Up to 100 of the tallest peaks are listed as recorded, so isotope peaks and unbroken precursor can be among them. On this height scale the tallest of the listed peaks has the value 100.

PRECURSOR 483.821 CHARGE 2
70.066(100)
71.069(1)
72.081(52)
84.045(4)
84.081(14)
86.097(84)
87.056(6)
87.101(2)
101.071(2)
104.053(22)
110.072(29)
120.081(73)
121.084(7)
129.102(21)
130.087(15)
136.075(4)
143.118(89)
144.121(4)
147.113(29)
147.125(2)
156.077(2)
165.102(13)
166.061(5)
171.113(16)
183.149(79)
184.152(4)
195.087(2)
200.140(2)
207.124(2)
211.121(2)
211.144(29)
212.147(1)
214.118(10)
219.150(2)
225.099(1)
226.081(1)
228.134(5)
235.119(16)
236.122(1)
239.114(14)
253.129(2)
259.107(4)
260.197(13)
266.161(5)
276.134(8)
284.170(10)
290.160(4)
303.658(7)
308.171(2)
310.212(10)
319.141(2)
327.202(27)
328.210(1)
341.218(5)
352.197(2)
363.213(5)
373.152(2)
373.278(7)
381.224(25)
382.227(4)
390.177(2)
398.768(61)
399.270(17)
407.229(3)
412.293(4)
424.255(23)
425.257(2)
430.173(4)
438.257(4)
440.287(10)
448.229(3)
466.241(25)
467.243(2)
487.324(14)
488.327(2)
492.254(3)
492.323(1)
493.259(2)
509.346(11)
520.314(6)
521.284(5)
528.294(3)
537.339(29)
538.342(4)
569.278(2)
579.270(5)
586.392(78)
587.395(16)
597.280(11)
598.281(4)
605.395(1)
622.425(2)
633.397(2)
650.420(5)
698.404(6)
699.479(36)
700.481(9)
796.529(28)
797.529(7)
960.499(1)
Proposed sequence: GLPIVNLLK
Estimated confidence: almost certain
PTMs: none
Formula: C46H83N11O11
Cleavages seen: 7 of 8
Measured neutral mass: 965.627 Da
Stretches of unproven order: G1-L2
Annotated peaks:
y1 147.113
y2 260.197
y3 373.278
y4 487.324
y5 586.392
y6 699.479
y7 796.529
y7++ 398.768
b2 171.113
y1-H2O 129.102
y1-NH3 130.087
a2 143.118
int(LP-CO) 183.149
int(NL-CO) 200.140
int(LP) 211.144
int(VN) 214.118
int(NL) 228.134
int(PIV) 310.212
int(IVN) 327.202
int(NLL) 341.218
int(PIVN) 424.255
int(IVNL) 440.287
int(PIVNL) 537.339
int(PIVNLL) 650.420
imm. P 70.066
imm. V 72.081
imm. K-NH3 84.081
imm. L/I 86.097
imm. N 87.056
imm. P M+1 71.069
imm. L/I M+1 87.101
a2 M+1 144.121
int(LP-CO) M+1 184.152
int(LP) M+1 212.147
y7++ M+1 399.270
int(PIVN) M+1 425.257
y4 M+1 488.327
int(PIVNL) M+1 538.342
y5 M+1 587.395
y6 M+1 700.481
y7 M+1 797.529
Another precursor seems to contribute: HTLNMVFQNFGLFPHK (4+), giving b2 239.114, y2 284.170, b3 352.197, y3 381.224, b4 466.241, y4 528.294, b5 597.280

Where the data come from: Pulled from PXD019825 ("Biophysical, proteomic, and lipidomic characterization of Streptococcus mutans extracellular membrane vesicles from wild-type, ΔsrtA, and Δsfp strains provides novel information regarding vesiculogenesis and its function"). Sample: Streptococcus mutans serotype C. Sample details: material: cytoplasmic membrane; medium: Terleckyj defined medium; genotype: wild type. Proteolysis: trypsin. The instrument was Q Exactive HF.